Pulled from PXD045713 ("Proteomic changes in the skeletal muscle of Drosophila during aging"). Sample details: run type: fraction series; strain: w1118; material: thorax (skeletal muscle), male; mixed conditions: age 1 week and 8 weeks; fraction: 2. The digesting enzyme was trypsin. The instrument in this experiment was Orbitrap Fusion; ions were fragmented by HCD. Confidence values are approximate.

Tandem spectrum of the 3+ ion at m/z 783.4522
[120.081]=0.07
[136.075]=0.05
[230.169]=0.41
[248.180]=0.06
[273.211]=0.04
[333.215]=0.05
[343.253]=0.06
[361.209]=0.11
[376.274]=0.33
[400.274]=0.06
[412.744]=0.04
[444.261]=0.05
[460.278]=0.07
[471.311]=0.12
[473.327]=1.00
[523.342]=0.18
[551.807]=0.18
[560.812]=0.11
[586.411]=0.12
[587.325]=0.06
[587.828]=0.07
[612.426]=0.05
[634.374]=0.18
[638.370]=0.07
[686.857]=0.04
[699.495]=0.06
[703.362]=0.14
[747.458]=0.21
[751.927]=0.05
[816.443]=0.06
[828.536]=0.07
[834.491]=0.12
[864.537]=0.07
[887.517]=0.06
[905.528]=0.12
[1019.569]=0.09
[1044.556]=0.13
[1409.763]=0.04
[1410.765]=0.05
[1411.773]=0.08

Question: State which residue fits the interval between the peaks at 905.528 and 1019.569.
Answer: The difference is 114.041, which corresponds to asparagine (N), residue mass 114.043.

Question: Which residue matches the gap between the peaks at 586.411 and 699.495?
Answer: Measured gap 113.084 versus residue mass 113.084: a match to leucine or isoleucine (L/I).

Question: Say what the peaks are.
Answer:
m/z 473.327: y2
m/z 230.169: tag ion
m/z 376.274: y1
m/z 747.458: b5
m/z 634.374: b4
m/z 834.491: b6
m/z 471.311: b3
m/z 905.528: b7
m/z 586.411: y3
m/z 1019.569: b8
m/z 828.536: y5
m/z 887.517: b7-H2O
m/z 699.495: y4
m/z 400.274: b2
m/z 136.075: immonium Y
m/z 273.211: a1

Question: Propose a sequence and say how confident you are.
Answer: [TMT6plex]-AVAYLSANTAESIELLPK[TMT6plex] (almost certain, 99%)